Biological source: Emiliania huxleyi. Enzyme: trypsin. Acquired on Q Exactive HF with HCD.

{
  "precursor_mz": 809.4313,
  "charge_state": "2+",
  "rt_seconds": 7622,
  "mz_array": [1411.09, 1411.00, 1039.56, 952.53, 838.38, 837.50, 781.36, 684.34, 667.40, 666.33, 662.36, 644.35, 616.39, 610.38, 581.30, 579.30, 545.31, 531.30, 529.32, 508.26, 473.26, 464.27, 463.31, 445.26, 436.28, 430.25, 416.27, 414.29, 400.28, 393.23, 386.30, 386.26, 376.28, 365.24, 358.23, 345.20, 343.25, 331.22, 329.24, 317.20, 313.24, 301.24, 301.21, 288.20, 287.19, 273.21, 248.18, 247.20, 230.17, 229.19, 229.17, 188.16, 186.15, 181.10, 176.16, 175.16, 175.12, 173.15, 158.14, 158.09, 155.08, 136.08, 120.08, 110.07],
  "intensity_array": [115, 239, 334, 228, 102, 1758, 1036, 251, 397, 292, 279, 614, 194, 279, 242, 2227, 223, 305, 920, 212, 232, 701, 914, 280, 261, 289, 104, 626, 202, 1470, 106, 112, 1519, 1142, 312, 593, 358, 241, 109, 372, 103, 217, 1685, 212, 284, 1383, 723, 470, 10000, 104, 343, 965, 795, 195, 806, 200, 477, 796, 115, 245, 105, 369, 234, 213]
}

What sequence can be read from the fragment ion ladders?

Precursor m/z = 809.4313, charge = 2+, neutral mass = 1616.848 Da.

From a start of water plus a proton (19.018), the y ions read from the C-terminal end:
y1 376.28: +357.26 = K(+229.16)
y2 463.31: +87.03 = S
y3 610.38: +147.07 = F
y4 667.40: +57.02 = G
y6 837.50: +170.10 = possibly A + V, or G + L/I
y7 952.53: +115.03 = maybe D
y8 1039.56: +87.03 = S
Last y ion to whole peptide (MH+): 578.30 = possibly W + Y, after taking off the terminal +229.16

b series, read from the N-terminus, starting from a proton (1.007):
b1 393.23: +392.22 = Y with the terminal +229.16
b2 464.27: +71.04 = A
b3 579.30: +115.03 = D
b4 666.33: +87.03 = S
b5 781.36: +115.03 = maybe D
b6 838.38: +57.02 = G

Joining the ladders at b 838.38 and y 667.40: 113.08 = L/I

Result: (tmt)-YADS{115.03}GLGFSK(tmt), incomplete where a mass is shown. L stands for leucine or isoleucine, which have the same mass.

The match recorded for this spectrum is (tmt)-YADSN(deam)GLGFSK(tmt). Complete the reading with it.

Gap 115.03 -> N(deam) (115.027)
The peptide's calculated mass is 1616.845 Da.

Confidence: 0.99
Peak labels: whole tag at 230.17, b3 at 579.30, y6 at 837.50, y1 at 376.28, b1 at 393.23, a1 at 365.24, b5 at 781.36, y2 at 463.31, b2 at 464.27, y4 at 667.40, immonium Y at 136.08, y8 at 1039.56, b4 at 666.33, y3 at 610.38, a2 at 436.28, immonium F at 120.08, y7 at 952.53, b6 at 838.38